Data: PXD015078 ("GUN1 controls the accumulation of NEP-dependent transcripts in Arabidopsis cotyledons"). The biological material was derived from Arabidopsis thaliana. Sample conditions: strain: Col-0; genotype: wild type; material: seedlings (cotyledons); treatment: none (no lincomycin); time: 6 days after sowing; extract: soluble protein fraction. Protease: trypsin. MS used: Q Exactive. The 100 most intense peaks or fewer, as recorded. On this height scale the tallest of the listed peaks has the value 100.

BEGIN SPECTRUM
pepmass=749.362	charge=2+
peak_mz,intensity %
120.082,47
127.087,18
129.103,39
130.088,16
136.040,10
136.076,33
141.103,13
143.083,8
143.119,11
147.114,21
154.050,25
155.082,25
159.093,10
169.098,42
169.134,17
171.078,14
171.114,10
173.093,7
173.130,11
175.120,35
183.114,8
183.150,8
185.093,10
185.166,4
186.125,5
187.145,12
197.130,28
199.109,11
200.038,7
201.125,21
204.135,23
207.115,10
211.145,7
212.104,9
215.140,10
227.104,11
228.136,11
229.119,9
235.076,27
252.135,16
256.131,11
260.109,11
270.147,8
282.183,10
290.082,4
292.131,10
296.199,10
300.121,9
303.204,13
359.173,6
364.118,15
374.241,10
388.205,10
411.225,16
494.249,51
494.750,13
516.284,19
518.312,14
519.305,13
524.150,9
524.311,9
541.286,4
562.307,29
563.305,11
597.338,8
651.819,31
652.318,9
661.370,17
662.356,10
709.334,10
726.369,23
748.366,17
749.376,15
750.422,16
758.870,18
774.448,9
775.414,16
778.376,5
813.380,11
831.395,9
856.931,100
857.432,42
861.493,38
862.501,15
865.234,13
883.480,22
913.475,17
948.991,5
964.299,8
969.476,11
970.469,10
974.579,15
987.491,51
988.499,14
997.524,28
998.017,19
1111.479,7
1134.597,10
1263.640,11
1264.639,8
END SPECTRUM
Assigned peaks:
129.103 y1-H2O
130.088 y1-NH3
147.114 y1
171.078 b2-CH4SO
186.125 y2-H2O
204.135 y2
235.076 b2
300.121 b3-CH4SO
303.204 y3
364.118 b3
374.241 y4
524.150 b4
562.307 y6
563.305 y6+i
661.370 y7
774.448 y8
861.493 y9
862.501 y9+i
974.579 y10
1134.597 y11
1263.640 y12
1264.639 y12+i
First choice: SM[+15.9949]EC[+57.0215]ISLVGMAVGK
Conf.: 0.99
Modifications: oxidation on M2 and carbamidomethylation on C4
Share of listed intensity explained: 22%
Measured neutral mass: 1496.709 Da